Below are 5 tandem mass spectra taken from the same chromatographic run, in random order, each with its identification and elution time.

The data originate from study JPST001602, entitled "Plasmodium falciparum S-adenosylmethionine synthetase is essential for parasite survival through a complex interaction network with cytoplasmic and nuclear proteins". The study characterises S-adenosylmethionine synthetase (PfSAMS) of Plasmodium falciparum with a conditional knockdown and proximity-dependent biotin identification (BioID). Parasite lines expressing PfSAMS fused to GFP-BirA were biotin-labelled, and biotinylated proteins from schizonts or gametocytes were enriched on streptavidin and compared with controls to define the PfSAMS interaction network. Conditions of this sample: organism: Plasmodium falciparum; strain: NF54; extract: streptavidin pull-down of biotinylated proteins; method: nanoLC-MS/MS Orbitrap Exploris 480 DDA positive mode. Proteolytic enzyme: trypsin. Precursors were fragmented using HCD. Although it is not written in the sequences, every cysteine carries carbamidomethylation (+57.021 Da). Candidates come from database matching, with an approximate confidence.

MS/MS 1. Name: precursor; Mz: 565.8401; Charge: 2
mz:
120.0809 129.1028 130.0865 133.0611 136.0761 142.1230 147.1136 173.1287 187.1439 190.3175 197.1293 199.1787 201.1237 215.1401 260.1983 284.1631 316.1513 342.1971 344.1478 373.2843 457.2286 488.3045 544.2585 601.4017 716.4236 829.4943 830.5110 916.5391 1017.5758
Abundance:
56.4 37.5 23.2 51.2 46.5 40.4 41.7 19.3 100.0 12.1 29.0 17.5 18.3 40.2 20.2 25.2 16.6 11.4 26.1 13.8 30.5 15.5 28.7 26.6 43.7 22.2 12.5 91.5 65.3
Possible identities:
- ITSLDIDLIK [near certain]
Peak annotations:
  187.1439 a2
  916.5391 y8
  1017.5758 y9
  716.4236 y6
  147.1136 y1
  215.1401 b2
  129.1028 y1-H2O
  457.2286 int. LDID
  197.1293 b2-H2O
  601.4017 y5
  344.1478 int. DID
  284.1631 b3-H2O
  130.0865 y1-NH3
  829.4943 y7
  260.1983 y2
  173.1287 int. SL-CO
  201.1237 int. SL
  316.1513 int. SLD
  488.3045 y4
  373.2843 y3
tR = 35.0 min

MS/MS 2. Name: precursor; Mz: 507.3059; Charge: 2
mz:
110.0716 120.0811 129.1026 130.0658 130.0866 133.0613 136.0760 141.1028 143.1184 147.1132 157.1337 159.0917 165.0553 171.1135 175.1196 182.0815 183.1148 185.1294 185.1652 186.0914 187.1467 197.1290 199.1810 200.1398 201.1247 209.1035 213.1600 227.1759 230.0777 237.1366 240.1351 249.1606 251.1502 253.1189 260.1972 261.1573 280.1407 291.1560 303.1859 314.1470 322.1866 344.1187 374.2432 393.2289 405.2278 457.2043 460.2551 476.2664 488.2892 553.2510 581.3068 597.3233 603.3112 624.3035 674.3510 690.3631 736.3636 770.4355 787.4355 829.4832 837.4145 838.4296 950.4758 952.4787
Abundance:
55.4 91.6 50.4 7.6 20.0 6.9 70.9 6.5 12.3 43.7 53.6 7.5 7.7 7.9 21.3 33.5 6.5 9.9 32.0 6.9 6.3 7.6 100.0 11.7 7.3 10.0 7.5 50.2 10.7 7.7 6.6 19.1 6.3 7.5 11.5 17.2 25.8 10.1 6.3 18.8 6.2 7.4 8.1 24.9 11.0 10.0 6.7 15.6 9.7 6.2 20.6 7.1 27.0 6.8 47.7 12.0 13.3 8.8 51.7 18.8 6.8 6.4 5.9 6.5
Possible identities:
- LLLAN(+0.98)NLNK [very likely]
- LLLANN(+0.98)LNK [long shot]
These differ only in where the modification sits.
Peak annotations, assuming the first:
  199.1810 a2
  787.4355 y7
  129.1026 y1-H2O
  227.1759 b2
  674.3510 y6
  147.1132 y1
  603.3112 y5
  130.0866 y1-NH3
  261.1573 y2
  457.2043 int. N(+0.98)NLN
  488.2892 y4
  374.2432 y3
tR = 26.5 min

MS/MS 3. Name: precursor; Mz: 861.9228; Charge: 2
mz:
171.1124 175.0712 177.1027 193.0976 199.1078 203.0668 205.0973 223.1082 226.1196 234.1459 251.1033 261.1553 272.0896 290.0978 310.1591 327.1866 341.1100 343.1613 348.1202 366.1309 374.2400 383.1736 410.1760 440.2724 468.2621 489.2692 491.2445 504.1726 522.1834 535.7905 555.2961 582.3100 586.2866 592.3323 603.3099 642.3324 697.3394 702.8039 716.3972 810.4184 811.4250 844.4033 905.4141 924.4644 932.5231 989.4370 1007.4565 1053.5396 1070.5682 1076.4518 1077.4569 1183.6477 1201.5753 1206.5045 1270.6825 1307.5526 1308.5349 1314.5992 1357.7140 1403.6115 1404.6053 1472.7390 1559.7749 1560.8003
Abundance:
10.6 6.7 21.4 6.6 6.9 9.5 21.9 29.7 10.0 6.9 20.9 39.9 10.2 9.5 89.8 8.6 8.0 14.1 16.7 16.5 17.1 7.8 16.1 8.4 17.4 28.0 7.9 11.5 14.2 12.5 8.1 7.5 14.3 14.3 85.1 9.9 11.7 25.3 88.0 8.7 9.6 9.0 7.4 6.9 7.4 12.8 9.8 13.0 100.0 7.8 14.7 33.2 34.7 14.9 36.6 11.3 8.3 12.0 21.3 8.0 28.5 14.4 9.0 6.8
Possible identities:
- YSDSSIK(+226.08)INDLNK [very likely]
Peak annotations:
  1070.5682 y7
  716.3972 y6
  603.3099 y5
  261.1553 y2
  1270.6825 y9
  1183.6477 y8
  223.1082 a2
  489.2692 y4
  1357.7140 y10
  251.1033 b2
  468.2621 int. IK(+226.08)
  374.2400 y3
  348.1202 b3-H2O
  366.1309 b3
  1472.7390 y11
  592.3323 y8++
  586.2866 y5-NH3
  522.1834 b5-H2O
  343.1613 int. IND
  1053.5396 y7-NH3
  989.4370 b7-H2O
  535.7905 y7++
  697.3394 int. K(+226.08)IND
  272.0896 int. SDS-H2O
  642.3324 int. SSIK(+226.08)
  1007.4565 b7
  290.0978 int. SDS
  203.0668 int. SD
  1559.7749 y12
  440.2724 int. IK(+226.08)-CO
  555.2961 int. SIK(+226.08)
  582.3100 int. K(+226.08)IN
  175.0712 int. SS
tR = 28.2 min

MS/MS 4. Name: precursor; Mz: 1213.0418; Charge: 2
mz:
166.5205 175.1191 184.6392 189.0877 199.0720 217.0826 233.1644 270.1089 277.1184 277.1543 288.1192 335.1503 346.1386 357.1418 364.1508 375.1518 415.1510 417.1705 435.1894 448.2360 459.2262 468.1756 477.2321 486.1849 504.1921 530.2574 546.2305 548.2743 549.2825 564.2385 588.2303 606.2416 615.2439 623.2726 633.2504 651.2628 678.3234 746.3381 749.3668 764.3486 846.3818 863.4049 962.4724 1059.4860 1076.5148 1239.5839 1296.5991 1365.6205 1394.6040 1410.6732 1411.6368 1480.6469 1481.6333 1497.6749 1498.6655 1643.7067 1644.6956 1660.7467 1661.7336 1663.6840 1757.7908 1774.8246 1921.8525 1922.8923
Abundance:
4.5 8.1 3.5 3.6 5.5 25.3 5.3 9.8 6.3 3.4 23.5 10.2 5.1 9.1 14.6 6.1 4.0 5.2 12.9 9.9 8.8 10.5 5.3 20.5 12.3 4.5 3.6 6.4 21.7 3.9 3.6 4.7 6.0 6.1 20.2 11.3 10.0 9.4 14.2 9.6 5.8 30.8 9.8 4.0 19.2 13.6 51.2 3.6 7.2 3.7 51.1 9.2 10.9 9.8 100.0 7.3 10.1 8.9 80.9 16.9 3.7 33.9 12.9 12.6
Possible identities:
- SEASEFLYSN(+0.98)GYNVNAETLCR [near certain]
Peak annotations:
  1498.6655 y13
  1661.7336 y14
  1296.5991 y11
  1411.6368 y12
  1774.8246 y15
  863.4049 y7
  217.0826 b2
  288.1192 b3
  549.2825 y4
  486.1849 b5-H2O
  633.2504 b6-H2O
  1076.5148 y9
  364.1508 int. SEF
  749.3668 y6
  1239.5839 y10
  435.1894 int. ASEF
  1921.8525 y16
  504.1921 b5
  651.2628 b6
  1481.6333 y13-NH3
  335.1503 y2
  1644.6956 y14-NH3
  678.3234 y5
  448.2360 y3
  270.1089 b3-H2O
  962.4724 y8
  764.3486 b7
  746.3381 b7-H2O
  1480.6469 y13-H2O
  357.1418 b4-H2O
  175.1191 y1
  1643.7067 y14-H2O
  1394.6040 y12-NH3
  277.1184 int. EF
  375.1518 b4
  623.2726 a6
  846.3818 y7-NH3
  199.0720 b2-H2O
  477.2321 int. SEFL
  346.1386 int. SEF-H2O
  1059.4860 y9-NH3
  1757.7908 y15-NH3
  189.0877 a2
  277.1543 int. LY
tR = 31.3 min

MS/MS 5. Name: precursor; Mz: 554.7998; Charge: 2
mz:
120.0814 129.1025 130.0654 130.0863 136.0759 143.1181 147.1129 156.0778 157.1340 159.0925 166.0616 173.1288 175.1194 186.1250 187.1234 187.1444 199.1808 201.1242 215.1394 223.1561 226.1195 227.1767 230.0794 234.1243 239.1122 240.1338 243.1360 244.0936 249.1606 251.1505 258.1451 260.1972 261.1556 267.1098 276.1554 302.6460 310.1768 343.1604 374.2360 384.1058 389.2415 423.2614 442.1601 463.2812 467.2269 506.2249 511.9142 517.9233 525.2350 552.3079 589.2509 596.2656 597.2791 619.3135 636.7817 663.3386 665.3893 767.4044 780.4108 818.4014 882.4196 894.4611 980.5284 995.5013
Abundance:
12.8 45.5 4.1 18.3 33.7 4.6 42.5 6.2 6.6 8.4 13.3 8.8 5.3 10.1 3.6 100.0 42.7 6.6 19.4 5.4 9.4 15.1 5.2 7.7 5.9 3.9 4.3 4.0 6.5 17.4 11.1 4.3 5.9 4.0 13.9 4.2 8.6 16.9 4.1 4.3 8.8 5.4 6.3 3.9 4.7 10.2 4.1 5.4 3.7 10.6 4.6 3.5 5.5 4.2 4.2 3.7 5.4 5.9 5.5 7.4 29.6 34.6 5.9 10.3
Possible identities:
- TINDIYIEK [near certain]
Peak annotations:
  187.1444 a2
  129.1025 y1-H2O
  147.1129 y1
  894.4611 y7
  136.0759 imm. Y
  215.1394 b2
  130.0863 y1-NH3
  343.1604 int. IND
  276.1554 y2
  258.1451 y2-H2O
  552.3079 y4
  506.2249 int. NDIY
  389.2415 y3
  780.4108 y6
  665.3893 y5
  230.0794 int. ND
  243.1360 int. IE
tR = 24.7 min